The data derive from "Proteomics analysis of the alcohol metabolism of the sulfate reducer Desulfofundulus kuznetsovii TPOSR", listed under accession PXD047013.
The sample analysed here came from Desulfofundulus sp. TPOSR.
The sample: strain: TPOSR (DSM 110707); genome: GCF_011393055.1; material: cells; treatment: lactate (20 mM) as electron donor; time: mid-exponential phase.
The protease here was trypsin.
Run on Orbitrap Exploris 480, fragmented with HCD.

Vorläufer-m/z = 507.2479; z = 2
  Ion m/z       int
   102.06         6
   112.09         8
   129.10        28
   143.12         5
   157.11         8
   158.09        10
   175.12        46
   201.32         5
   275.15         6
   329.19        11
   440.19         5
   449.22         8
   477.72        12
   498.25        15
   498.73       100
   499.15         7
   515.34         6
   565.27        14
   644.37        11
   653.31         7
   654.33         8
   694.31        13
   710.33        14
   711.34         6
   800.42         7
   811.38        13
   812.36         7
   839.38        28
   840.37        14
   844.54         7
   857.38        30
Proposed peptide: RYEFGGER - very strong, 99%
Elemental formula: C44H64N14O14
Mass error: +8.5 ppm
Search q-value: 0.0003
Protein match: Fur family transcriptional regulator, ferric uptake regulator (SAMN02745219_00622, A0A1M6CBN9)
Protein positions: 83-90
Precursor neutral mass: 1012.481 Da
Order not fixed by the main ion series: F4-G5
What each peak is: 102.06 (immonium E), 112.09 (immonium R-NH3), 157.11 (y1-H2O), 158.09 (y1-NH3), 175.12 (y1), 449.22 (b3), 498.25 (parent-H2O^2), 498.73 (parent-NH3^2), 565.27 (y5), 653.31 (b5), 694.31 (y6), 710.33 (b6), 811.38 (a7), 839.38 (b7), 840.37 (y7-NH3), 857.38 (y7)